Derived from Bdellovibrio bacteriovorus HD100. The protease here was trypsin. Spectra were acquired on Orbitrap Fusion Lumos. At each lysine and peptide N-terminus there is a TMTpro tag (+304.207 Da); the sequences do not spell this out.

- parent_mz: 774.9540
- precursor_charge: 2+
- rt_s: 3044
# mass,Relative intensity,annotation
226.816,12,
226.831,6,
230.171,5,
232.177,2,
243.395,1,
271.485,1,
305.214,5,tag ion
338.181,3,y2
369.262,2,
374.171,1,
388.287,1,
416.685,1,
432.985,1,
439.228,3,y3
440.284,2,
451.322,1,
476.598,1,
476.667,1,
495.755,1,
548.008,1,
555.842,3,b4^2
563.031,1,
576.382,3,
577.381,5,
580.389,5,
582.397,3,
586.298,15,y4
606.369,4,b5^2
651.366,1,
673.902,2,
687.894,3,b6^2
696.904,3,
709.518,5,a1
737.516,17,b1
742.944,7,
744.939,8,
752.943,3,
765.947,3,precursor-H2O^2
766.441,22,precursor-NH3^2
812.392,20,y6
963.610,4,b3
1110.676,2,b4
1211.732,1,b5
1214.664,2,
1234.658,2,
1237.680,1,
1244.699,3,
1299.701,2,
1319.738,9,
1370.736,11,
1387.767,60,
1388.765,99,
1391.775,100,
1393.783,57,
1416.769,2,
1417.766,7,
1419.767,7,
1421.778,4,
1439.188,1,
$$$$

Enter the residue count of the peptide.
Residue count: 7.

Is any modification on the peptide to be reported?
Nope.

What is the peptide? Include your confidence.
KPEFTYR
Confidence: near certain

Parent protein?
Lysine--tRNA ligase (lysS, Q6MKP9), residues 66 to 72.

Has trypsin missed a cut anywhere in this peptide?
None were missed.

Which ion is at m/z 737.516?
mz=737.516; ion=b1; description=the first residue (K), charge 1+

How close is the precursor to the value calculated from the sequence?
Calc. m/z 774.9551, error -1.5 ppm.